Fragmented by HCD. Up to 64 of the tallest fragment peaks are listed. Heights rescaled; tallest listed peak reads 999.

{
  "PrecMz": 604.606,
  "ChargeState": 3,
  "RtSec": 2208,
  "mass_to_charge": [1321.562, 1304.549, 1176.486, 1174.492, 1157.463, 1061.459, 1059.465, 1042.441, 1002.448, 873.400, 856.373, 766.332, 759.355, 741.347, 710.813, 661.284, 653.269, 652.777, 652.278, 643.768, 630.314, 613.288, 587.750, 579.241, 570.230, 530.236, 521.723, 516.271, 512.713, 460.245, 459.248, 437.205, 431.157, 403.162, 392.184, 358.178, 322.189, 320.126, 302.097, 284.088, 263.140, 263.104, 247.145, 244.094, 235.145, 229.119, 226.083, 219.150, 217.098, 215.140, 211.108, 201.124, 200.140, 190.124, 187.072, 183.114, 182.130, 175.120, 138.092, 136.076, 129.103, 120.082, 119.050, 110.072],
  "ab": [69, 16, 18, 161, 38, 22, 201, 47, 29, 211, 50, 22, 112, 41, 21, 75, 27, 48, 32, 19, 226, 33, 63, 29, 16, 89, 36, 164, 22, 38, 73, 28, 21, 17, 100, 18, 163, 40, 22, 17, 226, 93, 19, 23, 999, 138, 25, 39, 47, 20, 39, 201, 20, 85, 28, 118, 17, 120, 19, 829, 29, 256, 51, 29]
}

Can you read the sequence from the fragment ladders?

Neutral mass 1810.796 Da (precursor m/z 604.606, 3+).

y-ion ladder, read starting at the C-terminus, from H2O plus a proton (19.018):
y1 175.120: +156.102 = R
y2 322.189: +147.069 = F
y3 459.248: +137.059 = H
y4 516.271: +57.023 = G
y5 630.314: +114.043 = N
y6 759.355: +129.041 = E
y7 873.400: +114.045 = N
y8 1002.448: +129.048 = E
y9 1059.465: +57.017 = G
y10 1174.492: +115.027 = D
y11 1321.562: +147.070 = F
From the final y ion to the full peptide (MH+): 490.24 = an open gap

b-ion series, N-terminus onward, starting at 1.007 (a proton):
b2 263.140: +262.133 = a gap that fits V + Y (order open)
b3 392.184: +129.044 = E

Joining the ladders at b 392.184 and y 1321.562: 99.06 = V

Combined: [262.133 Da]EVFDGENENGHFR. These steps give only the mass of each gap.

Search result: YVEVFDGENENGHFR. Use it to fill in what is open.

Gap 262.133 -> YV (262.132)
Whole peptide: calculated 1810.791 Da, measured 1810.796.

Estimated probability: 99%
Peak labels: 235.145 -> a2, 136.076 -> imm(Y), 120.082 -> imm(F), 630.314 -> y5, 263.140 -> b2, 873.400 -> y7, 201.124 -> internal VE-CO, 1059.465 -> y9, 516.271 -> y4, 322.189 -> y2, 1174.492 -> y10, 229.119 -> internal VE, 175.120 -> y1, 759.355 -> y6, 392.184 -> b3, 263.104 -> internal FD, 530.236 -> y9++, 661.284 -> y11++, 459.248 -> y3, 1321.562 -> y11, 587.750 -> y10++, 856.373 -> y7-NH3, 652.777 -> y11-NH3++, 1042.441 -> y9-NH3, 741.347 -> y6-H2O, 320.126 -> internal FDG, 219.150 -> internal VF-CO, 211.108 -> internal VE-H2O, 1157.463 -> y10-NH3, 521.723 -> y9-NH3++, 613.288 -> y5-NH3, 652.278 -> y11-H2O++, 579.241 -> y10-NH3++, 1002.448 -> y8, 110.072 -> imm(H), 437.205 -> y7++, 187.072 -> internal GE, 226.083 -> internal EN-H2O, 244.094 -> internal EN, 302.097 -> internal DGE, 766.332 -> y13-H2O++, 710.813 -> y12++, 247.145 -> internal VF, 284.088 -> internal DGE-H2O